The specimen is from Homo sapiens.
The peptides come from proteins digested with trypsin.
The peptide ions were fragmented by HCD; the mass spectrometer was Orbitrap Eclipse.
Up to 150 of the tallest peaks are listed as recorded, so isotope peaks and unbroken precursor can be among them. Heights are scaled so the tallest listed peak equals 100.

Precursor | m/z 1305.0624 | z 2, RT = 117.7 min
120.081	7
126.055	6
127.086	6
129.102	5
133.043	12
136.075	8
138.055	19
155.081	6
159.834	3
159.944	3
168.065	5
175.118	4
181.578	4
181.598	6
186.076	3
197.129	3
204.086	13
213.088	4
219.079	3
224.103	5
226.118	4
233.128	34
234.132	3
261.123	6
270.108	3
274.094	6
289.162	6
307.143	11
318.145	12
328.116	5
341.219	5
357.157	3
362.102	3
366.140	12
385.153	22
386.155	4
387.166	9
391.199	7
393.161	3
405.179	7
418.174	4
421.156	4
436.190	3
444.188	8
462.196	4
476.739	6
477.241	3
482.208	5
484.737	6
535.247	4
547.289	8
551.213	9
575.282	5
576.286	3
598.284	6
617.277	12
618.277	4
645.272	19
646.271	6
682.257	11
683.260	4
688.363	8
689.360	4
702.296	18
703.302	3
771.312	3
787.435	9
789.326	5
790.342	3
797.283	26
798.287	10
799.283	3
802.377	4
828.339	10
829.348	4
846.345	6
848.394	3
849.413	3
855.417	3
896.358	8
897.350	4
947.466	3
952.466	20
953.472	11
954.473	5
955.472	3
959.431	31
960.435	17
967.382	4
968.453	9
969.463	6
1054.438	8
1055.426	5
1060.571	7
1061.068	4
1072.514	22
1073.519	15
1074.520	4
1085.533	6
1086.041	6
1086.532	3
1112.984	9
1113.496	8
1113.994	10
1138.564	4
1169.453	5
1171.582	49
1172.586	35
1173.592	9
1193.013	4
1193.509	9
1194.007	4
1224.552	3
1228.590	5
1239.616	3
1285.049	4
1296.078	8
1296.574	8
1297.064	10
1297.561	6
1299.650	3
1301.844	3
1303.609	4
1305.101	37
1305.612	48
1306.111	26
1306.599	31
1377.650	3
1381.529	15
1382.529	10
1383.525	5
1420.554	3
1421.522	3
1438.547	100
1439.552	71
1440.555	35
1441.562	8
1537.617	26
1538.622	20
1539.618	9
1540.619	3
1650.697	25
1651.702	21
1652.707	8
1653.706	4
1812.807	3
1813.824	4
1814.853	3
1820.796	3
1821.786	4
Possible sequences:
1) (pyro)-QIC(cam)PYGSGIIVGPDDSAVDMDEC(cam)K [0.99]
Modified residues: cyclisation to pyroglutamate on the N-terminus, carbamidomethylation on C3 and carbamidomethylation on C23
Calculated mass: 2608.1131 Da
Precursor error: -1.1 ppm
Explained intensity: 66%
Cleavages seen: 19 of 23
Taxon: Homo sapiens
Neutral mass: 2608.110 Da
Ions assigned:
m/z 127.086: internal-GP-CO
m/z 129.102: y1-H2O
m/z 133.043: imm. C(cam)
m/z 136.075: imm. Y
m/z 155.081: internal-GP
m/z 197.129: a2
m/z 213.088: internal-PD
m/z 233.128: internal-PY-CO
m/z 234.132: internal-PY-CO 13C
m/z 261.123: internal-PY
m/z 270.108: internal-GPD
m/z 307.143: y2
m/z 318.145: internal-PYG
m/z 328.116: internal-PDD
m/z 357.157: a3
m/z 362.102: internal-DMD
m/z 385.153: b3
m/z 386.155: b3 13C
m/z 405.179: internal-PYGS
m/z 418.174: y3-H2O
m/z 421.156: internal-C(cam)PY
m/z 436.190: y3
m/z 462.196: internal-PYGSG
m/z 482.208: b4
m/z 551.213: y4
m/z 575.282: internal-PYGSGI
m/z 576.286: internal-PYGSGI 13C
m/z 617.277: a5
m/z 618.277: a5 13C
m/z 645.272: b5
m/z 646.271: b5 13C
m/z 682.257: y5
m/z 683.260: y5 13C
m/z 702.296: b6
m/z 703.302: b6 13C
m/z 771.312: b7-H2O
m/z 789.326: b7
m/z 797.283: y6
m/z 798.287: y6 13C
m/z 799.283: y6 13C2
m/z 828.339: b8-H2O
m/z 829.348: b8-H2O 13C
m/z 846.345: b8
m/z 896.358: y7
m/z 959.431: b9
m/z 960.435: b9 13C
m/z 967.382: y8
m/z 1072.514: b10
m/z 1073.519: b10 13C
m/z 1074.520: b10 13C2
m/z 1112.984: y21^2
m/z 1169.453: y10
m/z 1171.582: b11
m/z 1172.586: b11 13C
m/z 1173.592: b11 13C2
m/z 1193.013: y22^2
m/z 1193.509: y22^2 13C
m/z 1194.007: y22^2 13C2
m/z 1228.590: b12
m/z 1296.078: precursor-H2O^2
m/z 1296.574: precursor-H2O^2 13C
m/z 1297.064: precursor-H2O^2 13C2
m/z 1297.561: precursor-H2O^2 13C3
m/z 1381.529: y12
m/z 1382.529: y12 13C
m/z 1383.525: y12 13C2
m/z 1420.554: y13-H2O
m/z 1421.522: y13-NH3
m/z 1438.547: y13
m/z 1439.552: y13 13C
m/z 1440.555: y13 13C2
m/z 1441.562: y13 13C3
m/z 1537.617: y14
m/z 1538.622: y14 13C
m/z 1539.618: y14 13C2
m/z 1540.619: y14 13C3
m/z 1650.697: y15
m/z 1651.702: y15 13C
m/z 1652.707: y15 13C2
m/z 1653.706: y15 13C3
m/z 1820.796: y17
m/z 1821.786: y17 13C